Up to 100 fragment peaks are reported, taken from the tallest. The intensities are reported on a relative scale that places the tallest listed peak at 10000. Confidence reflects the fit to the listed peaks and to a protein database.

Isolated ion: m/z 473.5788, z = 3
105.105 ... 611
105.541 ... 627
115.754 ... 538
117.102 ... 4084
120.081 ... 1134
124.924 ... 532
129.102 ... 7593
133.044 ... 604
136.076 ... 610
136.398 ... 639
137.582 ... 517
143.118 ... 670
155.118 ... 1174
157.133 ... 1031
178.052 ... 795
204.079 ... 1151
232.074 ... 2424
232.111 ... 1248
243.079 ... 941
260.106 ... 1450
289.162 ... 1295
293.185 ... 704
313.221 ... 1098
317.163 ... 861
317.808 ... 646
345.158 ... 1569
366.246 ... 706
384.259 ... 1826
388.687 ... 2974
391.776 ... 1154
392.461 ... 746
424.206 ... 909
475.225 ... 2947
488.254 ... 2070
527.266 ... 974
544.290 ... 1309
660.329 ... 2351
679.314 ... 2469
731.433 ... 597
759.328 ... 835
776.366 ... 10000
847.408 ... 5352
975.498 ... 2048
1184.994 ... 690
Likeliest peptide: VC[Carbamidomethyl]AIKAPGFGENR
How sure: confident
Elemental formula: C61H99N19O18S
Mass error: +0.7 ppm
Explained intensity: 60%
Backbone bonds with an ion: 8 of 12
Measured neutral mass: 1417.715 Da
Fragment ions: 120.081 is immonium F | 133.044 is immonium C(cam) | 204.079 is C[Carbamidomethyl]A-CO internal | 232.074 is C[Carbamidomethyl]A internal | 232.111 is a2 | 260.106 is b2 | 289.162 is y2 | 313.221 is AIK internal | 345.158 is C[Carbamidomethyl]AI internal | 384.259 is AIKA internal | 388.687 is y7^2 | 424.206 is y8^2 | 475.225 is y4 | 488.254 is y9^2 | 660.329 is y12^2 | 679.314 is y6 | 776.366 is y7 | 847.408 is y8 | 975.498 is y9

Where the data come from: Sample species: Brassica oleracea var. botrytis. Acquisition instrument: Q Exactive.